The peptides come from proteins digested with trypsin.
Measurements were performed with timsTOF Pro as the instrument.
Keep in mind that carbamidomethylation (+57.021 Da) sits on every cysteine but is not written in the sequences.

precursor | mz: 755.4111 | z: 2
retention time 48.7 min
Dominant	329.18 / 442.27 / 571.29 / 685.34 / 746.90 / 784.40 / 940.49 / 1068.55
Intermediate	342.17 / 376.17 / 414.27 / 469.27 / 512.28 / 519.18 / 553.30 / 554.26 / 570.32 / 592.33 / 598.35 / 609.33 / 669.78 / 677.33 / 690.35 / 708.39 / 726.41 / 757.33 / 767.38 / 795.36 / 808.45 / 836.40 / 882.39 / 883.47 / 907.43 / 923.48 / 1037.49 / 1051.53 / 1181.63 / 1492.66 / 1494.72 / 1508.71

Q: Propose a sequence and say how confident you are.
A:
1. TINIQGVVNPNANR, probability 99%

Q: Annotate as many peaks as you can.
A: 329.18 [b3] | 414.27 [a4] | 442.27 [b4] | 553.30 [b5-NH3] | 554.26 [y5-NH3] | 570.32 [b5] | 571.29 [y5] | 609.33 [b6-H2O] | 685.34 [y6] | 726.41 [b7] | 767.38 [y7-NH3] | 784.40 [y7] | 808.45 [b8-NH3] | 883.47 [y8] | 923.48 [y9-NH3] | 940.49 [y9] | 1051.53 [y10-NH3] | 1068.55 [y10] | 1181.63 [y11]

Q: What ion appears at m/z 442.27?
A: Identity of m/z 442.27: b4 - the first 4 residues (TINI), charge 1+.

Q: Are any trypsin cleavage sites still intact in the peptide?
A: Missed sites: 0.

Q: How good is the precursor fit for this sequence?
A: Calc. m/z 755.4102, error +1.1 ppm.

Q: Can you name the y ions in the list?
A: y5, y6, y7, y8, y9, y10 and y11.